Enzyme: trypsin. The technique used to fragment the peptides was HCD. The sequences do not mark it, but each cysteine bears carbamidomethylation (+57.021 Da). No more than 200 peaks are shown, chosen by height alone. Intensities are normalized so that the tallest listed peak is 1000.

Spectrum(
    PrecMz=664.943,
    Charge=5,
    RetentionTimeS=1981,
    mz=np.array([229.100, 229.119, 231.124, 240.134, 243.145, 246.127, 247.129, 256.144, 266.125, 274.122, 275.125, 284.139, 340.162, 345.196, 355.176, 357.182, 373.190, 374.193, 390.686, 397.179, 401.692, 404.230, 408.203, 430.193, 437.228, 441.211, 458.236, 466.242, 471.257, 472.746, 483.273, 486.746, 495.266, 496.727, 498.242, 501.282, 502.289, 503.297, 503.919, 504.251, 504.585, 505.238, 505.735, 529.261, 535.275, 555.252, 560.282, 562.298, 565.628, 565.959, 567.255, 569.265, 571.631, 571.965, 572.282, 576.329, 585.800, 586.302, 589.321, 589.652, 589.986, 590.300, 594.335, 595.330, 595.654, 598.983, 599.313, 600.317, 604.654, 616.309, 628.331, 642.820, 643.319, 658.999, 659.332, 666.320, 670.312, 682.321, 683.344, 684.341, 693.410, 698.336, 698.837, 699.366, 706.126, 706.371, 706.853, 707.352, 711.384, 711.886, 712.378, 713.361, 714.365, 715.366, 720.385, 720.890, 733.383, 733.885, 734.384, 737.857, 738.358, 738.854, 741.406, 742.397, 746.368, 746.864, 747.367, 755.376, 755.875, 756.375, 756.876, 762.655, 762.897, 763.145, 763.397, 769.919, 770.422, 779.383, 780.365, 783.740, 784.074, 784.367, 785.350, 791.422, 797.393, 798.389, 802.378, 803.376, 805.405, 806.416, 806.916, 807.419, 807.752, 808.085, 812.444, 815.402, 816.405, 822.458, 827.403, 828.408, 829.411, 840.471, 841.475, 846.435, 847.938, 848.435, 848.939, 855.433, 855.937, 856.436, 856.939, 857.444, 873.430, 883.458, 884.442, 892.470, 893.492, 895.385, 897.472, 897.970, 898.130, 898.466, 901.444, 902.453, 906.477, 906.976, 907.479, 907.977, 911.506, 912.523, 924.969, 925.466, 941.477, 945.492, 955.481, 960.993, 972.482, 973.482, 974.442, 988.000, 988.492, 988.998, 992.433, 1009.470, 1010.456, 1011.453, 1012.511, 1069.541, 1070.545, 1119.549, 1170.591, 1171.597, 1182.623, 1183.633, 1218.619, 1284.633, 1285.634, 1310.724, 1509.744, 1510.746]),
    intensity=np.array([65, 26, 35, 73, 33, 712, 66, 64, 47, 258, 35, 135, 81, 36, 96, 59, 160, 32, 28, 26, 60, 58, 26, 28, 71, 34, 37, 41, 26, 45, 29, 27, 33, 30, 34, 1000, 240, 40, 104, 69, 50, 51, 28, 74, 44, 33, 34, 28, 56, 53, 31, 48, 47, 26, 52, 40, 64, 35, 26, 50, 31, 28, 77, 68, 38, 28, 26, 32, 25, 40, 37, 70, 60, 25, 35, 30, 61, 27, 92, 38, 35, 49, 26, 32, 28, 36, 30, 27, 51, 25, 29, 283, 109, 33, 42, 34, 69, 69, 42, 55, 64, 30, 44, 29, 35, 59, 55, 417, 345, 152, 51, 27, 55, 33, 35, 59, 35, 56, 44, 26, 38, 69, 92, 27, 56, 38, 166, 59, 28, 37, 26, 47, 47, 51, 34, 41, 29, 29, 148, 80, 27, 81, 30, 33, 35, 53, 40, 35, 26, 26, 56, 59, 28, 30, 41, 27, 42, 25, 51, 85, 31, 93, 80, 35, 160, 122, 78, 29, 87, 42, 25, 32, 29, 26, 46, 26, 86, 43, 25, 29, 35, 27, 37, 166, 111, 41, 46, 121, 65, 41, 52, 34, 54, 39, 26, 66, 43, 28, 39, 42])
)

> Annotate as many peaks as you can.
404.230 is y3 +WAK; 501.282 is y4 +P; 616.309 is y5 +D; 713.361 is y6 +P; 357.182 is y6^2; 827.403 is y7 +N; 1069.541 is y10 +GGK; 535.275 is y10^2; 1170.591 is y11 +T; 585.800 is y11^2; 1284.633 is y12 +N; 642.820 is y12^2; 706.853 is y13^2 +Q; 1509.744 is y14 +P; 755.376 is y14^2; 503.919 is y14^3; 855.433 is y16^2 +TV; 988.000 is y18^2 +HQ; 658.999 is y18^3; 783.740 is y21^3 +FVK; 807.419 is y22^3 +A; 274.122 is b2 +CL; 373.190 is b3 +V; 802.378 is b7; 401.692 is b7^2; 901.444 is b8 +V; 972.482 is b9 +A; 486.746 is b9^2; 1119.549 is b10 +F; 560.282 is b10^2; 1218.619 is b11 +V; 495.266 is b13^3 +KH; 806.416 is b14^2 +Q; 856.939 is b15^2 +T; 571.631 is b15^3; 906.477 is b16^2 +V; 604.654 is b16^3; 483.273 is y4-H2O; 698.336 is y13-NH3^2; 746.368 is y14-H2O^2; 746.864 is y14-NH3^2; 846.435 is y16-H2O^2; 355.176 is b3-H2O; 784.367 is b7-H2O; 785.350 is b7-NH3; 733.383 is b13-H2O^2; 847.938 is b15-H2O^2; 848.435 is b15-NH3^2; 897.472 is b16-H2O^2; 897.970 is b16-NH3^2; 246.127 is a2; 345.196 is a3; 229.119 is int(VE); 243.145 is int(KN); 256.144 is int(PW-CO); 266.125 is int(HQ); 284.139 is int(PW); 340.162 is int(PQN); 430.193 is int(EKGD); 441.211 is int(PQNT); 466.242 is int(HQTV); 555.252 is int(PQNTGG); 567.255 is int(PDPWA); 247.129 is a2 13C; 275.125 is b2 13C; 374.193 is b3 13C; 502.289 is y4 13C; 503.297 is y4 13C2; 504.251 is y14^3 13C; 504.585 is y14^3 13C2; 571.965 is b15^3 13C; 586.302 is y11^2 13C; 643.319 is y12^2 13C; 659.332 is y18^3 13C; 698.837 is y13-NH3^2 13C; 707.352 is y13^2 13C; 714.365 is y6 13C; 715.366 is y6 13C2; 733.885 is b13-H2O^2 13C; 734.384 is b13-H2O^2 13C2; 747.367 is y14-NH3^2 13C; 755.875 is y14^2 13C; 756.375 is y14^2 13C2; 756.876 is y14^2 13C3; 784.074 is y21^3 13C; 803.376 is b7 13C; 806.916 is b14^2 13C; 807.752 is y22^3 13C; 808.085 is y22^3 13C2; 828.408 is y7 13C; 829.411 is y7 13C2; 848.939 is b15-NH3^2 13C; 855.937 is y16^2 13C; 856.436 is y16^2 13C2; 857.444 is b15^2 13C; 898.466 is b16-NH3^2 13C; 902.453 is b8 13C; 906.976 is b16^2 13C; 907.479 is b16^2 13C2; 907.977 is b16^2 13C3; 973.482 is b9 13C; 1070.545 is y10 13C; 1171.597 is y11 13C; 1285.634 is y12 13C; 1510.746 is y14 13C

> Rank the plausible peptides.
CLVEKGDVAFVKHQTVPQNTGGKNPDPWAK (0.99)

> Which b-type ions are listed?
b2, b3, b7, b8, b9, b10, b11, b13, b14, b15 and b16.

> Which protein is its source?
Serotransferrin (TF, P02787), residues 542 to 571.

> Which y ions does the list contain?
y3, y4, y5, y6, y7, y10, y11, y12, y13, y14, y16, y18, y21 and y22.